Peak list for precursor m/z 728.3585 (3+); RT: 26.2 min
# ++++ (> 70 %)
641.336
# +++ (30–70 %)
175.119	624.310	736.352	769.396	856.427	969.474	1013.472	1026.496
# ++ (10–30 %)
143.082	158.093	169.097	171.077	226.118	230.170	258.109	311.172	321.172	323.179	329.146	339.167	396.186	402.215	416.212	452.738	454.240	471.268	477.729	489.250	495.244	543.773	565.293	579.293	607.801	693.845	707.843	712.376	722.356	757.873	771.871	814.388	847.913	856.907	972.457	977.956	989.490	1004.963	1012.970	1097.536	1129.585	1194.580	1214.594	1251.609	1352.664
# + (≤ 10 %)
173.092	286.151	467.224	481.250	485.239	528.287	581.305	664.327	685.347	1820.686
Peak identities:
175.119: y1
471.268: y5
528.287: y6
641.336: y7
321.172: y7^2+
712.376: y8
769.396: y9
856.427: y10
969.474: y11
485.239: y11^2+
1026.496: y12
1097.536: y13
1194.580: y14
1251.609: y15
1352.664: y16
847.913: y19^2+
489.250: b3
323.179: b4^2+
416.212: b6^2+
989.490: b8
495.244: b8^2+
543.773: b9^2+
579.293: b10^2+
1214.594: b11
607.801: b11^2+
664.327: b12^2+
707.843: b13^2+
736.352: b14^2+
771.871: b15^2+
856.907: b17^2+
158.093: y1-17
286.151: y3-17
454.240: y5-17
624.310: y7-17
685.347: b5-17
814.388: b6-17
972.457: b8-17
722.356: precursor-18^3+
143.082: int GP[+15.9949]-28
169.097: int PA
171.077: int GP[+15.9949]
226.118: int GPA
258.109: int GP[+15.9949]S
329.146: int AGP[+15.9949]S
339.167: int PAGP[+15.9949]
396.186: int P[+15.9949]GPAG
467.224: int P[+15.9949]GPAGA
230.170: whole tag
First choice: [+229.1629]-SGDRGETGPAGP[+15.9949]SGAP[+15.9949]GPAGAR
Estimated probability: 90%
Calculated mass: 2182.0566 Da | Precursor mass error: -1.3 ppm | Explained intensity: 81% | Neutral mass: 2182.054 Da | Residues the ladder does not order: S1-D3, G5-E6, P18-A21

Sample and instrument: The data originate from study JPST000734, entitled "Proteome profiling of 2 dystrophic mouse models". Sample organism: Mus musculus. Conditions of this sample: strain: C57BL/6 background; material: tibialis anterior muscle; health: mixed: healthy and Duchenne muscular dystrophy models; time: 16 weeks of age; multiplexed genotypes: wild type, mdx, mdx52 (3 mice each). The sample was digested using trypsin. Data were collected with HCD fragmentation on Q Exactive.